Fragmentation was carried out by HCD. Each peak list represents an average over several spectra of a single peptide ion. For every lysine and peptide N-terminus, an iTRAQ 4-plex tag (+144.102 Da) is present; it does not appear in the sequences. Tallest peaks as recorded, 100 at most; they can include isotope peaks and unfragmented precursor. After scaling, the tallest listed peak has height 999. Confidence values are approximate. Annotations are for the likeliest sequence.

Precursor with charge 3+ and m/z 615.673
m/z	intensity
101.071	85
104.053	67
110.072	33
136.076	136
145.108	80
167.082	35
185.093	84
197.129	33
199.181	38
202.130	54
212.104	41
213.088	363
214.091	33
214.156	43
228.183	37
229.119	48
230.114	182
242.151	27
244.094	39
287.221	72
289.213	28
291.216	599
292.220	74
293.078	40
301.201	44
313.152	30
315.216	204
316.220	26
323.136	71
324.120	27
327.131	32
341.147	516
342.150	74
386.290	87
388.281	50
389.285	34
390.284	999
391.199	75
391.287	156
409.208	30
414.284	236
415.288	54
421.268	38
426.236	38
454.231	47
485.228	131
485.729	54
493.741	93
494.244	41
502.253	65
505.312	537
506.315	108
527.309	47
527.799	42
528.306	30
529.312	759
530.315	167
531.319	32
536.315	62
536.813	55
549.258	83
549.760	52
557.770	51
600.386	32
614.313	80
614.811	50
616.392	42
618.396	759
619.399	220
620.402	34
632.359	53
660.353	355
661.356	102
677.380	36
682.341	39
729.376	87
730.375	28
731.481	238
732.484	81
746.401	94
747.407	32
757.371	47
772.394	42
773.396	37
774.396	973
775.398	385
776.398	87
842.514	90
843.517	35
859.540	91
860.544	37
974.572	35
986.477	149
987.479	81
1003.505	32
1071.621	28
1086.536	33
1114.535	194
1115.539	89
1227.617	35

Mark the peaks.
y2 390.284, b6 774.396, y4 618.396, b4 529.312, y1 291.216, y3 505.312, internal PDQ 341.147, b6 isotope 775.398, internal PD 213.088, b5 660.353, y5 731.481, b3 414.284, y4 isotope 619.399, b2 315.216, b9 1114.535, b4 isotope 530.315, y2 isotope 391.287, b8 986.477, y3 isotope 506.315, b5 isotope 661.356, a6 746.401, y6 859.540, y6-NH3 842.514, b9 isotope 1115.539, b6 2nd isotope 776.398, a3 386.290, Imm-Q 101.071, internal PD-CO 185.093, b8 isotope 987.479, y5 isotope 732.484, cleaved tag 145.108, internal PDQ isotope 342.150, y1 isotope 292.220, a2 287.221, Imm-M 104.053, y8++ 536.315, y8++ isotope 536.813, b3 isotope 415.288, b1 202.130, a5 632.359, internal LD 229.119, b6-NH3 757.371, y8-H2O++ 527.309, internal PDQI 454.231, internal QI-CO 214.156, y8-NH3++ 527.799, internal NP 212.104, internal DQ 244.094, internal PDQILD 682.341, y6-H2O++ 421.268, y6 isotope 860.544, y6-NH3 isotope 843.517, y7 974.572, b10 1227.617, y4 2nd isotope 620.402, a9 1086.536, internal PD isotope 214.091, b4 2nd isotope 531.319, y4-H2O 600.386, a6 isotope 747.407, internal NPD 327.131, y8-NH3++ isotope 528.306, y8 1071.621, internal QI 242.151, b2 isotope 316.220

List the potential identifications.
  GLVDMNPDQILDVK (very high, 99%)

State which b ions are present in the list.
b1, b2, b3, b4, b5, b6, b8, b9 and b10.

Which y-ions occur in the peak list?
y1, y2, y3, y4, y5, y6, y7 and y8.